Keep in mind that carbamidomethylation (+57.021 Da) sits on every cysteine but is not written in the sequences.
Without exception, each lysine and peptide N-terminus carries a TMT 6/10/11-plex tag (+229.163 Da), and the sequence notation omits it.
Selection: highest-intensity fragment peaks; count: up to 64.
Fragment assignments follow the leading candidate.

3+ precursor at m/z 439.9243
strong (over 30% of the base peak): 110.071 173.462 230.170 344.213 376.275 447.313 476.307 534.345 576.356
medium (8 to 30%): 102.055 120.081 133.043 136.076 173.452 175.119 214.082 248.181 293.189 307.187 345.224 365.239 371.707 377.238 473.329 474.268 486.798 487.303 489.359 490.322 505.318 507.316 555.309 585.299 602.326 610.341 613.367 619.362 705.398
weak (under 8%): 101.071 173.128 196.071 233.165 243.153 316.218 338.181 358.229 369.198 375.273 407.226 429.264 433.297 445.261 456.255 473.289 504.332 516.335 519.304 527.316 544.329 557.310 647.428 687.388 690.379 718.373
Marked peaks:
376.275 → y1
505.318 → y2
576.356 → y3
705.398 → y4
377.238 → b1
476.307 → b2
613.367 → b3
307.187 → b3²⁺
371.707 → b4²⁺
407.226 → b5²⁺
487.303 → y2-H2O
687.388 → y4-H2O
102.055 → E immonium
110.071 → H immonium
120.081 → F immonium
230.170 → intact tag
Top hit: FVHEAEK - 99%
Formula: C55[13C]8H98N12[15N]2O16; Error: +1.2 ppm; Cleavages seen: 6 of 6; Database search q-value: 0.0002; Protein match: Stabilizer of axonemal microtubules 1 (SAXO1, Q8IYX7); Measured neutral mass: 1316.751 Da
Probably co-isolated: GGPNYQEGLR [z=3] - y1 175.119, b2 344.213, y3 345.224, y4 474.268, b4 555.309, y5 602.326, b5 718.373

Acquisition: The sample was obtained from Homo sapiens. The sample: material: sperm from semen; clinical group: normal. The protease used was trypsin. Fragmentation by HCD; spectra measured on Orbitrap Fusion.